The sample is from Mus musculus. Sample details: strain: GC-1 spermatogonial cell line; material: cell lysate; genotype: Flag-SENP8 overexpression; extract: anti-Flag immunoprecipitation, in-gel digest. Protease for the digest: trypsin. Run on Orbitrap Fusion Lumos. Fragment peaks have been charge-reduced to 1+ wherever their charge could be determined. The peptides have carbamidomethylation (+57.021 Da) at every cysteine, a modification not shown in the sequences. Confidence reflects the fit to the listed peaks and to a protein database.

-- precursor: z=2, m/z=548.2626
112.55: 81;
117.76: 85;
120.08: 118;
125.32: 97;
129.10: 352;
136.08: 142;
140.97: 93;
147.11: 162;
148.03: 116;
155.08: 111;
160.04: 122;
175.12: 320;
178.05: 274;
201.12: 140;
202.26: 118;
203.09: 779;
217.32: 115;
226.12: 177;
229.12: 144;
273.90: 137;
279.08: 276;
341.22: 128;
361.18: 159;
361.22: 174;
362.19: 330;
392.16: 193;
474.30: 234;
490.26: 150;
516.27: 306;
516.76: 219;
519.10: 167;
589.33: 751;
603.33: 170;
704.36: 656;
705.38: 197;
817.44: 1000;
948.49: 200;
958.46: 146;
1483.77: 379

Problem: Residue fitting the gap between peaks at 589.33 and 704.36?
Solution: The residue mass of aspartate (D) is 115.03, which matches the gap of 115.03.

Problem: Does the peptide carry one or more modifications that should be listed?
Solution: Yes (oxidation on M1).

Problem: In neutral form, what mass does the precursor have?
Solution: It comes to 1094.511 Da, via (m/z − 1.00728) × 2.

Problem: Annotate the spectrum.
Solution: 175.12 = y1 +R, 361.22 = y3 +VS, 474.30 = y4 +I, 589.33 = y5 +D, 704.36 = y6 +D, 817.44 = y7 +L, 948.49 = y8 +M, 279.08 = b2 +M(ox)M, 392.16 = b3 +L

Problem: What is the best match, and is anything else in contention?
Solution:
1. M(ox)MLDDIVSR (90%)
2. MM(ox)LDDIVSR (5%)
Positional isomers that this scan does not fully resolve.

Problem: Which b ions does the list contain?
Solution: b2 and b3.

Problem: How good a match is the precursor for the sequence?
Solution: Theoretical m/z = 548.2623, thus error = +0.6 ppm.

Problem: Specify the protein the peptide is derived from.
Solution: Far upstream element-binding protein 2 (Khsrp, Q3U0V1), residues 207 to 215.

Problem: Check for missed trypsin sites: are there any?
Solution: Count: 0.